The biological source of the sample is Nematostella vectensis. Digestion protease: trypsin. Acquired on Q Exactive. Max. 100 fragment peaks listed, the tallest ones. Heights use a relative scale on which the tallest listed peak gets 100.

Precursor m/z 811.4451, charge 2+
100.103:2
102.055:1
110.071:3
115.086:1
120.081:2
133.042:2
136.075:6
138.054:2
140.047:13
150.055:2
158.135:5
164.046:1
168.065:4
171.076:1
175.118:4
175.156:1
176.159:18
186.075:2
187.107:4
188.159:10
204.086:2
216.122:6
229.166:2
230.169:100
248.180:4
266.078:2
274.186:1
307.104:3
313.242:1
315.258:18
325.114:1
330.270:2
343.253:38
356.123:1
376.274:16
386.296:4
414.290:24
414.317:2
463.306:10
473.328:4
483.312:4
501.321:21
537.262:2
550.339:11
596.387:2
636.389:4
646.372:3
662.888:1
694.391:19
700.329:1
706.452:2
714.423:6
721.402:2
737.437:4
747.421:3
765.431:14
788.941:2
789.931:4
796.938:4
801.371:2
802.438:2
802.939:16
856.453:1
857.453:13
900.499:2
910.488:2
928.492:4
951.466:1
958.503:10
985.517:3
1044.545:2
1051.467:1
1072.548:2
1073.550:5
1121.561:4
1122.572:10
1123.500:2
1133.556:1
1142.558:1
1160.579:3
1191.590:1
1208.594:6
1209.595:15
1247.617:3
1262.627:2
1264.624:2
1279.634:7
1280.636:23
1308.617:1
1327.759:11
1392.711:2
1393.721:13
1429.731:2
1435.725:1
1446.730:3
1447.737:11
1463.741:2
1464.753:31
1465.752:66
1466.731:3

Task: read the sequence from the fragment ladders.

Precursor at m/z 811.4451 and 2+, hence neutral mass 1620.876 Da.

Beginning at water plus a proton (19.018), read the y ions from the C-terminus:
y1 376.274: +357.256 = K(+229.16)
y2 463.306: +87.032 = S
y3 550.339: +87.033 = S
y5 694.391: +144.052 = a gap, perhaps G + S
y6 857.453: +163.062 = Y
y7 958.503: +101.050 = T
y8 1121.561: +163.058 = Y
y9 1208.594: +87.033 = S
y10 1279.634: +71.040 = A
What is left from the last y ion to MH+: 342.25 = L/I with the terminal +229.16

b series, read from the N-terminus, beginning at a proton (1.007):
b1 343.253: +342.246 = L/I with the terminal +229.16
b2 414.290: +71.037 = A
b3 501.321: +87.031 = S
b5 765.431: +264.110 = a gap, perhaps T + Y
b6 928.492: +163.061 = Y
b7 985.517: +57.025 = G
b8 1072.548: +87.031 = S
Delta (MH+ - H2O - last b): 531.32 = unidentified residues

Match = [TMT6plex]-LASYTYGSSSK[TMT6plex], mass (calc.) = 1620.876 Da. Telling L from I takes more than these masses.

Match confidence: high
Annotated peaks:
230.169	tag ion
343.253	b1+
414.290	b2+
501.321	b3+
694.391	y5+
315.258	a1+
376.274	y1+
765.431	b5+
857.453	y6+
550.339	y3+
958.503	y7+
463.306	y2+
1279.634	y10+
1208.594	y9+
136.075	imm(Y)
483.312	b3-H2O+
1121.561	y8+
737.437	a5+
386.296	a2+
928.492	b6+
473.328	a3+
646.372	b4-H2O+
985.517	b7+
747.421	b5-H2O+
802.438	precursor-H2O++
1072.548	b8+
910.488	b6-H2O+
1044.545	a8+
900.499	a6+